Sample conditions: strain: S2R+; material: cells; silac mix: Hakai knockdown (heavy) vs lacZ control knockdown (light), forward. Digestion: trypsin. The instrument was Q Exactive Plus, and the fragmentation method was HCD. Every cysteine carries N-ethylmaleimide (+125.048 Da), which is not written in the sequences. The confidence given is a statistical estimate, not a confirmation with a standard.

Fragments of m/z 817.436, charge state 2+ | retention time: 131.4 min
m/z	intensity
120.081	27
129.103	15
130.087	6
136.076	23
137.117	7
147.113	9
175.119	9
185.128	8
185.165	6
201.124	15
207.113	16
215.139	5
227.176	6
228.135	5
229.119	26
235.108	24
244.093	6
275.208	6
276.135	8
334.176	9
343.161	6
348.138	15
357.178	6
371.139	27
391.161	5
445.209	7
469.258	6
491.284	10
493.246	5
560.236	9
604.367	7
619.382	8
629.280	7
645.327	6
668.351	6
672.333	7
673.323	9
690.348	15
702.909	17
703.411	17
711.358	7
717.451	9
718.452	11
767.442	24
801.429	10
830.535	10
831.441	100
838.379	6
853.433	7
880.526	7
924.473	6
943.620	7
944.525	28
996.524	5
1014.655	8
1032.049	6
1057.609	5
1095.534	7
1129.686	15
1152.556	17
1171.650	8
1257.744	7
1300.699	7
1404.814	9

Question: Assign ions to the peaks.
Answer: 831.44 is y7, 944.53 is y8, 120.08 is immonium F, 767.44 is y7-64, 235.11 is b2, 207.11 is a2, 129.10 is y1-18, 690.35 is b6, 560.24 is b5-17, 334.18 is b3, 147.11 is y1, 673.32 is b6-17, 1171.65 is y10, 880.53 is y8-64, 445.21 is b4-18, 672.33 is b6-18, 1300.70 is y11, 357.18 is internal ENL, 343.16 is internal VEN, 130.09 is y1-17, 1057.61 is y9, 493.25 is y4

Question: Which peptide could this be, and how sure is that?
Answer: SFVENLLPQLM(ox)AQK (confidence 99%)
Likely also present: VEFQDALLLLSEKK/2 at m/z 816.97, with 229.12 is b2, 275.21 is y2, 491.28 is y4, 604.37 is y5, 717.45 is y6, 830.54 is y7, 943.62 is y8, 1014.66 is y9, 1129.69 is y10, 1257.74 is y11, 1404.81 is y12